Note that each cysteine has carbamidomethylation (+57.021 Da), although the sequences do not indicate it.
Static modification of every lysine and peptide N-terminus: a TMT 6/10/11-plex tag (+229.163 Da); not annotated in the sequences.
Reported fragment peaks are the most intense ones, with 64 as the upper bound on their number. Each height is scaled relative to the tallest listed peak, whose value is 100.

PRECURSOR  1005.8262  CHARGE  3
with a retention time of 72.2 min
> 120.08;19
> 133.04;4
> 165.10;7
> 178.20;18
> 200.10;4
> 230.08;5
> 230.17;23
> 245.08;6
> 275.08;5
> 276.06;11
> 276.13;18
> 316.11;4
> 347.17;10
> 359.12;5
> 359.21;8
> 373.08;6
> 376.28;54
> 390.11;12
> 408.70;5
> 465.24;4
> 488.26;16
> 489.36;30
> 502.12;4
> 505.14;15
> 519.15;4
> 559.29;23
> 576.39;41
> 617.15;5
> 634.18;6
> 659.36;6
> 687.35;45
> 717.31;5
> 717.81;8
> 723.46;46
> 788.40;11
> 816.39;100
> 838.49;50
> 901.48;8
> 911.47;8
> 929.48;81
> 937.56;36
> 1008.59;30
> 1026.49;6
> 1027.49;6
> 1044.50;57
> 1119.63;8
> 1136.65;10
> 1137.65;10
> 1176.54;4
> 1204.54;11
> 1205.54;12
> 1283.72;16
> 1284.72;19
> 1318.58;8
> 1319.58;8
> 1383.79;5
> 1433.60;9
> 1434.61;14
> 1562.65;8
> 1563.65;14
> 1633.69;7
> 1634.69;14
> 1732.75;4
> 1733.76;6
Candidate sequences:
1. EEAQEIDCNDEAVFQAVDFSLK - 0.99
Modifications: only the fixed ones | Chemical formula: C125[13C]8H205N29[15N]2O46S | Monoisotopic mass: 3014.4585 Da | Precursor error: -0.6 ppm | Matched intensity: 92% | Bond coverage: 21 of 21 | Observed mass: 3014.457 Da | Order taken from the database: none
Marked peaks: F immonium 120.08, C(cam) immonium 133.04, int AQ 200.10, int ND 230.08, intact tag 230.17, int DE 245.08, int CN 275.08, int DC 276.06, int FQ 276.13, int DEA 316.11, int FQA 347.17, int NDE 359.12, b1 359.21, y1 376.28, int DCN 390.11, b2 488.26, y2 489.36, int DCND 505.14, int CNDE 519.15, b3 559.29, y3 576.39, a4 659.36, b4 687.35, y4 723.46, a5 788.40, b5 816.39, y5 838.49, a6 901.48, b6-18 911.47, b6 929.48, y6 937.56, y7 1008.59, b7-18 1026.49, b7-18 isotope 1027.49, b7 1044.50, y8-17 1119.63, y8 1136.65, y8 isotope 1137.65, a8 1176.54, b8 1204.54, b8 isotope 1205.54, y9 1283.72, y9 isotope 1284.72, b9 1318.58, b9 isotope 1319.58, b10 1433.60, b10 isotope 1434.61, b11 1562.65, b11 isotope 1563.65, b12 1633.69, b13 1732.75, b13 isotope 1733.76

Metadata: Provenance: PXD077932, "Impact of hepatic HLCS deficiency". The material is from Mus musculus. Enzyme: trypsin. Run on Orbitrap Fusion Lumos, fragmented with HCD.